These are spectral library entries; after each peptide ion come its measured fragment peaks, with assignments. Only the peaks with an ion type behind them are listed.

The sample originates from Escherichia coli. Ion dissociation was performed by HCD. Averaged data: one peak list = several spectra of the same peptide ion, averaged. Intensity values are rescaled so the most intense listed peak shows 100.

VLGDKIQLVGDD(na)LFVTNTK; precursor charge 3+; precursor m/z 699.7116
147.114 13 y1
185.166 100 a2
213.161 33 b2
248.162 13 y2
463.254 21 y4
496.280 13 b5-NH3
562.325 15 y5
638.339 13 b12++
666.693 29 y18+++
709.393 24 y6
856.968 14 y15++
934.486 15 y17-NH3++
942.995 83 y17++
999.537 24 y18++
1131.536 27 y10
1230.607 13 y11
Assignment confidence: 99%

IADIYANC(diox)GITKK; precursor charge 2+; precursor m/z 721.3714
129.102 31 y1-H2O
130.087 7 y1-NH3
136.076 19 Imm-Y
147.113 19 y1
157.134 25 a2
185.129 27 b2
275.208 5 y2
300.156 100 b3
376.255 14 y3
385.246 23 a4
392.184 4 internal DIY
413.240 8 b4
546.362 6 y5
Assignment confidence: 99%